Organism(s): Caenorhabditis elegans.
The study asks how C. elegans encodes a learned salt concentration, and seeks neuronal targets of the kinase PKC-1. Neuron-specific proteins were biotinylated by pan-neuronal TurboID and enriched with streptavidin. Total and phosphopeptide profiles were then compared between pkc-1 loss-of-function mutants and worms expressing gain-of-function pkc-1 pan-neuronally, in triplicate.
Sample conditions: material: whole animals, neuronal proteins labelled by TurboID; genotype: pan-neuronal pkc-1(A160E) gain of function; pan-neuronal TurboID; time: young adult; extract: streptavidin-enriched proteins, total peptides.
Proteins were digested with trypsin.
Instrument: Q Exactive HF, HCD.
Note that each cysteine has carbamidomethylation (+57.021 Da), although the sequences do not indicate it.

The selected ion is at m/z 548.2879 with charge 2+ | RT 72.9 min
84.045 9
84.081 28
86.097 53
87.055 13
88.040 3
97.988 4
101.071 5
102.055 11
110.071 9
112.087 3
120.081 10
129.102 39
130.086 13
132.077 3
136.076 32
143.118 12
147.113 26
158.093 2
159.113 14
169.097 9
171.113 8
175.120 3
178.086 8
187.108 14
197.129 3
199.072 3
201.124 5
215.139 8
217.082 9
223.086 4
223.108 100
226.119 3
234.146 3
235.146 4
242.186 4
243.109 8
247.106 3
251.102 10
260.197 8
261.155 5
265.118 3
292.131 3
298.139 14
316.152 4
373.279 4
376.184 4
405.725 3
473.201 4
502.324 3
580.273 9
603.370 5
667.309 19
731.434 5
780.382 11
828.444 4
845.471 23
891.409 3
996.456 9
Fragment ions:
Imm-E-H2O 84.045
Imm-K-NH3 84.081
Imm-L/I 86.097
Imm-N 87.055
Imm-Q 101.071
Imm-E 102.055
y1-H2O 129.102
y1-NH3 130.086
Imm-Y 136.076
y1 147.113
a2 223.108
y2-H2O 242.186
int NQ 243.109
b2 251.102
y2 260.197
y3 373.279
int NQTE 473.201
y4 502.324
y5 603.370
y6 731.434
y7-NH3 828.444
y7 845.471
Sequence: SYNQTEILK, 99%
Monoisotopic mass: 1094.5608 Da
Explained intensity: 64%
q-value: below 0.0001
From protein: Intersectin-1 (itsn-1, A0A0K3AS36)
Residues: 533-541
Protein's organism: Caenorhabditis elegans
Precursor neutral mass: 1094.561 Da